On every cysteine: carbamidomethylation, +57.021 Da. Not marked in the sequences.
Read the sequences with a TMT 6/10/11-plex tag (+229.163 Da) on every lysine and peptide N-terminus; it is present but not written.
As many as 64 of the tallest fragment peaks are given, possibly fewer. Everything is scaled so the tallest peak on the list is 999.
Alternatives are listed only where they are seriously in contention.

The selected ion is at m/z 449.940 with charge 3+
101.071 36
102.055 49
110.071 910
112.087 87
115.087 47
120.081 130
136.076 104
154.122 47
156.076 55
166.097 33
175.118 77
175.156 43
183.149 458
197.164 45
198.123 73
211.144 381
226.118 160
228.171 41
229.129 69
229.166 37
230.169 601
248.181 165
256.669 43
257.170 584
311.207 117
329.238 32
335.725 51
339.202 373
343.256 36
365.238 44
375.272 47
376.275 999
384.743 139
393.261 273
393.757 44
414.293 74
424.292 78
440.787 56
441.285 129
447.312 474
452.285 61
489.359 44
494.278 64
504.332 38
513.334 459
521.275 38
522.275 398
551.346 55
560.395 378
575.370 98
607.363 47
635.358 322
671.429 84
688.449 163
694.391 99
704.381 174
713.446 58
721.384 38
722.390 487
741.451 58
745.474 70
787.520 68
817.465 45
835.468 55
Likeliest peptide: YQ(deam)LSIHK
Assignment confidence: 95%
PTMs: deamidation on Q2
Chemical formula: C57[13C]8H104N12[15N]2O16
Monoisotopic mass: 1346.7964 Da
Share of listed intensity explained: 51%
Protein match: Sodium/potassium-transporting ATPase subunit alpha-1 (ATP1A1, P09572)
Order not fixed by the main ion series: Y1-Q2
Peak assignments:
101.071 36 ?
102.055 49 ?
110.071 910 immonium H
112.087 87 ?
115.087 47 ?
120.081 130 ?
136.076 104 immonium Y
154.122 47 ?
156.076 55 ?
166.097 33 ?
175.118 77 ?
175.156 43 ?
183.149 458 ?
197.164 45 ?
198.123 73 ?
211.144 381 ?
226.118 160 ?
228.171 41 ?
229.129 69 ?
229.166 37 ?
230.169 601 cleaved tag
248.181 165 ?
256.669 43 ?
257.170 584 y2^2
311.207 117 ?
329.238 32 ?
335.725 51 ?
339.202 373 ?
343.256 36 ?
365.238 44 a1
375.272 47 ?
376.275 999 y1
384.743 139 ?
393.261 273 ?
393.757 44 ?
414.293 74 ?
424.292 78 ?
440.787 56 ?
441.285 129 ?
447.312 474 ?
452.285 61 ?
489.359 44 ?
494.278 64 a2
504.332 38 ?
513.334 459 y2
521.275 38 ?
522.275 398 b2
551.346 55 ?
560.395 378 ?
575.370 98 ?
607.363 47 a3
635.358 322 b3
671.429 84 ?
688.449 163 ?
694.391 99 a4
704.381 174 b4-H2O
713.446 58 y4
721.384 38 ?
722.390 487 b4
741.451 58 ?
745.474 70 ?
787.520 68 ?
817.465 45 b5-H2O
835.468 55 b5

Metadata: The specimen is from Gallus gallus. Sample details: strain: specific-pathogen-free chicken; material: bursa of Fabricius; fraction: 5. Proteins were proteolysed with trypsin. Instrument: Q Exactive Plus, HCD.